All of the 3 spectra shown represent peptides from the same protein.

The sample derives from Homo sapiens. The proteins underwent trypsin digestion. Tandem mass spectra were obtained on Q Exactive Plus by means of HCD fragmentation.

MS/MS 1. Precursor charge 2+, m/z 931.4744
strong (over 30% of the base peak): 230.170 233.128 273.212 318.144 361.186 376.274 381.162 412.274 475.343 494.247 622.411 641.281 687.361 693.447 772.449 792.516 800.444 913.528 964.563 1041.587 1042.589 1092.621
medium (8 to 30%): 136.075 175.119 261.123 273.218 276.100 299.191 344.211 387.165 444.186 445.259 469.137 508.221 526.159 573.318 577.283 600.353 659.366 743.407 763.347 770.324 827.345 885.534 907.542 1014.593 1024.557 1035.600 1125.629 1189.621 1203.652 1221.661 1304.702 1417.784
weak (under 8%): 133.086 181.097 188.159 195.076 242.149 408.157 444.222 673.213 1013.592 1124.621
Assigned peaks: 230.170 is cleaved tag, 376.274 is y1, 381.162 is b1, 475.343 is y2, 494.247 is b2, 577.283 is b3-CH4SO, 622.411 is y3, 641.281 is b3, 693.447 is y4, 763.347 is b5-CH4SO, 770.324 is b4, 792.516 is y5, 827.345 is b5, 907.542 is y6, 964.563 is y7, 1035.600 is y8, 1092.621 is y9, 1203.652 is y10-H2O, 1221.661 is y10, 1304.702 is y11-CH4SO, 1417.784 is y12-CH4SO
Rank 1: [+229.1629]-C[+47.9847]LM[+15.9949]EGAGDVAFVK[+229.1629] (good, 90%)

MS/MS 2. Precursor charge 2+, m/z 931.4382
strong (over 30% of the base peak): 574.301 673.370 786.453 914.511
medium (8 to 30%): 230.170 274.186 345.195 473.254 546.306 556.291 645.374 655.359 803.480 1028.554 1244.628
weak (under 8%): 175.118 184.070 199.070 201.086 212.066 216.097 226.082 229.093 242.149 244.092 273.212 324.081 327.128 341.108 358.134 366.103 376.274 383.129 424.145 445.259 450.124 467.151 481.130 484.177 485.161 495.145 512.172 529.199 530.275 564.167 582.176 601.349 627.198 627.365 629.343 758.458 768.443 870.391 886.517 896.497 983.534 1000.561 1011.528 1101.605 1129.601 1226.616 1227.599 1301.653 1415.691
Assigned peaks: 201.086 is y2-H2O, 216.097 is NT internal, 226.082 is NE-H2O internal, 229.093 is NN internal, 230.170 is cleaved tag, 242.149 is IQ internal, 244.092 is NE internal, 345.195 is b1, 358.134 is NNE internal, 445.259 is a2, 473.254 is b2, 546.306 is a3, 556.291 is b3-H2O, 574.301 is b3, 645.374 is a4, 655.359 is b4-H2O, 673.370 is b4, 758.458 is a5, 768.443 is b5-H2O, 786.453 is b5, 886.517 is a6, 896.497 is b6-H2O, 914.511 is b6, 1000.561 is a7, 1011.528 is b7-NH3, 1028.554 is b7, 1101.605 is a8, 1129.601 is b8, 1226.616 is b9-H2O, 1227.599 is b9-NH3, 1244.628 is b9, 1301.653 is b10, 1415.691 is b11
Rank 1: [+229.1629]-DQTVIQNTDGNNNEA (firm, 99%)

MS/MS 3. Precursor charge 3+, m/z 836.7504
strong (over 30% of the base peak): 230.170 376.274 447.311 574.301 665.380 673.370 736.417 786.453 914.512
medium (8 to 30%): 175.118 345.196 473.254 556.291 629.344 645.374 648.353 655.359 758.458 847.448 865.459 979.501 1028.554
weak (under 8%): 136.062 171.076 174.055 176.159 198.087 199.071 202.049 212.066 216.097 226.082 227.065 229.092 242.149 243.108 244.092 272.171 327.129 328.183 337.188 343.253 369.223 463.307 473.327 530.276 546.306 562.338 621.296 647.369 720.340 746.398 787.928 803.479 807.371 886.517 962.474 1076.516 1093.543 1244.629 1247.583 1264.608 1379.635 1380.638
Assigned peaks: 198.087 is NT-H2O internal, 216.097 is NT internal, 226.082 is NE-H2O internal, 229.092 is NN internal, 230.170 is cleaved tag, 242.149 is IQ internal, 243.108 is QN internal, 244.092 is NE internal, 345.196 is b1, 376.274 is y1, 447.311 is y2, 473.254 is b2, 546.306 is a3, 556.291 is b3-H2O, 574.301 is b3, 645.374 is a4, 647.369 is y3-H2O, 648.353 is y3-NH3, 655.359 is b4-H2O, 665.380 is y3, 673.370 is b4, 736.417 is y4, 758.458 is a5, 786.453 is b5, 847.448 is y5-H2O, 865.459 is y5, 886.517 is a6, 914.512 is b6, 962.474 is y6-NH3, 979.501 is y6, 1028.554 is b7, 1076.516 is y7-NH3, 1093.543 is y7, 1244.629 is b9, 1247.583 is y9-NH3, 1264.608 is y9, 1379.635 is y10, 1380.638 is y10 13C
Rank 1: [+229.1629]-DQTVIQNTDGNNNEAW[+31.9898]AK[+229.1629] (good, 90%)

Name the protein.
Serotransferrin (TF, Q29443, Bos taurus).

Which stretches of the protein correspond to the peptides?
CLMEGAGDVAFVK (217-229), DQTVIQNTDGNNNEA (561-575), DQTVIQNTDGNNNEAWAK (561-578).

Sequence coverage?
31 of 704 residues (4%).